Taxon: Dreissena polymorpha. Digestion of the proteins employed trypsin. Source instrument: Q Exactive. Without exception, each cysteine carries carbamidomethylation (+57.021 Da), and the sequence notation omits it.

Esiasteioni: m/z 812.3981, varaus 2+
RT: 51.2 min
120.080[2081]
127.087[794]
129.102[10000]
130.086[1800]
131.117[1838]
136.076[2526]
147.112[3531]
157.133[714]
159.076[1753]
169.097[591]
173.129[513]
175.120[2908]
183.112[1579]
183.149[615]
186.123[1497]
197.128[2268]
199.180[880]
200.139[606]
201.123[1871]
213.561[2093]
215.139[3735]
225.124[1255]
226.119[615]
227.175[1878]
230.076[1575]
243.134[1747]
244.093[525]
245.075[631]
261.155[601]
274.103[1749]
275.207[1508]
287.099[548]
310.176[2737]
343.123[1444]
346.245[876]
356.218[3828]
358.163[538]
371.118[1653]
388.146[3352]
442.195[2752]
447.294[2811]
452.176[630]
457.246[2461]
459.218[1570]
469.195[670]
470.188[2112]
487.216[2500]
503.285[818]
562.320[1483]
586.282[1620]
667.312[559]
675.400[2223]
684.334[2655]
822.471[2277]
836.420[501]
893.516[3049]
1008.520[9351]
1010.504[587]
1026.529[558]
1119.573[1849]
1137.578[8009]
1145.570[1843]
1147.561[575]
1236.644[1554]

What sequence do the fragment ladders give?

Precursor m/z 812.3981, charge 2+, neutral mass 1622.782 Da.

y series, C-terminal end first, starting from the mass of water plus a proton (19.018):
y1 147.112: +128.094 = K
y2 275.207: +128.095 = K
y3 346.245: +71.038 = A
y4 447.294: +101.049 = T
y5 562.320: +115.026 = D
y6 675.400: +113.080 = L/I
y7 822.471: +147.071 = F
y8 893.516: +71.045 = A
y10 1137.578: +244.062 = a gap (could be D + E, in either order)
y11 1236.644: +99.066 = V
Subtract the last y ion from the whole peptide (MH+): 387.14 = a gap, left open

From the N-terminus, the b series, with one proton (1.007) as its origin:
b2 159.076: +158.069 = a gap (could be A + S, or G + T, in either order)
b3 274.103: +115.027 = D
b4 388.146: +114.043 = N
b5 487.216: +99.070 = V

That gives (158.069 Da)DNV(244.062 Da)AFLDTAKK; these steps do not settle the rest. L is written for L/I.

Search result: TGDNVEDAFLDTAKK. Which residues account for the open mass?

Gap 158.069 -> TG (158.069)
Gap 244.062 -> ED (244.070)
The whole peptide comes to 1622.779 Da, against 1622.782 measured.

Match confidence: 0.99
Peaks accounted for: 147.112 (y(1)); 275.207 (y(2)); 346.245 (y(3)); 447.294 (y(4)); 562.320 (y(5)); 675.400 (y(6)); 822.471 (y(7)); 893.516 (y(8)); 1008.520 (y(9)); 1137.578 (y(10)); 1236.644 (y(11)); 159.076 (b(2)); 274.103 (b(3)); 388.146 (b(4)); 487.216 (b(5)); 129.102 (y(1)-H2O); 130.086 (y(1)-NH3); 1119.573 (y(10)-H2O); 371.118 (b(4)-NH3); 469.195 (b(5)-H2O); 470.188 (b(5)-NH3); 459.218 (a(5)); 200.139 (internal AK); 230.076 (internal DN); 245.075 (internal ED); 287.099 (internal GDN); 120.080 (immonium F)